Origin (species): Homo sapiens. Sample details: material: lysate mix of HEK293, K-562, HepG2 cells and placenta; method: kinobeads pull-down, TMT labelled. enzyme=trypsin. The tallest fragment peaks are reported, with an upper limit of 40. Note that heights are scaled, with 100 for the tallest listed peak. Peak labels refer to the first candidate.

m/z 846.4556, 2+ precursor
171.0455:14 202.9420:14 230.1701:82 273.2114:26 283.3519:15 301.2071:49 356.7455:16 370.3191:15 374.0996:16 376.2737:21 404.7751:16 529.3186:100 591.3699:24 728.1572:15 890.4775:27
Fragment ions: 230.1701 is tag ion | 273.2114 is a1 | 301.2071 is b1 | 376.2737 is y1 | 529.3186 is b3 | 591.3699 is y3 | 890.4775 is y6
Proposed peptide: (+229.16)-ALDLC(+57.02)PSDTNK(+229.16)
Estimated probability: 99%
Competing matches: none close
Mods: a TMT 6/10/11-plex tag on the N-terminus, carbamidomethylation on C5 and a TMT 6/10/11-plex tag on K11
Error: +0.0 ppm
Share of listed intensity explained: 73%
Organism: Homo sapiens
Cleavage: one end was not made by the enzyme
Residues the ladder does not order: L2-D3, L4-C5, P6-D8, T9-N10